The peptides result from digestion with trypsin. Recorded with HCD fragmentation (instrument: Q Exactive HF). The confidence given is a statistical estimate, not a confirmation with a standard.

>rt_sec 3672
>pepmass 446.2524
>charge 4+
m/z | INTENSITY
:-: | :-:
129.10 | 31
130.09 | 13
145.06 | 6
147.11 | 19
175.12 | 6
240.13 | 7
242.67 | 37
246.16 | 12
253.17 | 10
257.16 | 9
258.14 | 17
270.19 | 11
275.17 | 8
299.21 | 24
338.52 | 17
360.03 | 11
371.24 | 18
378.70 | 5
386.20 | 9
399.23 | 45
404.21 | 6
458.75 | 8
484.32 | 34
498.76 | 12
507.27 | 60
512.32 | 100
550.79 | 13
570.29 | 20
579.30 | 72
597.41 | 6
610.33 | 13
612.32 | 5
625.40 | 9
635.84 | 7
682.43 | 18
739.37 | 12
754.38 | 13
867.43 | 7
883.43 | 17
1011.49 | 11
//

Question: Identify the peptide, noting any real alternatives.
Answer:
* LRELLGSPLRQDEQK - secure, 99%

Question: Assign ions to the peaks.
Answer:
y1-H2O 129.10
y1-NH3 130.09
GS internal 145.06
y1 147.11
b2-NH3 253.17
y2-H2O 257.16
y2-NH3 258.14
b2 270.19
y2 275.17
y8 3+ 338.52
a3 371.24
y3-H2O 386.20
b3 399.23
y3 404.21
y7 2+ 458.75
a4 484.32
y8-NH3 2+ 498.76
y8 2+ 507.27
b4 512.32
y9 2+ 550.79
y10-H2O 2+ 570.29
y10 2+ 579.30
a5 597.41
PLRQD internal 610.33
b5 625.40
y11 2+ 635.84
b6 682.43
PLRQDE internal 739.37

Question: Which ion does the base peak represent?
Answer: m/z 512.32 = b4; the first 4 residues (LREL), charge 1+.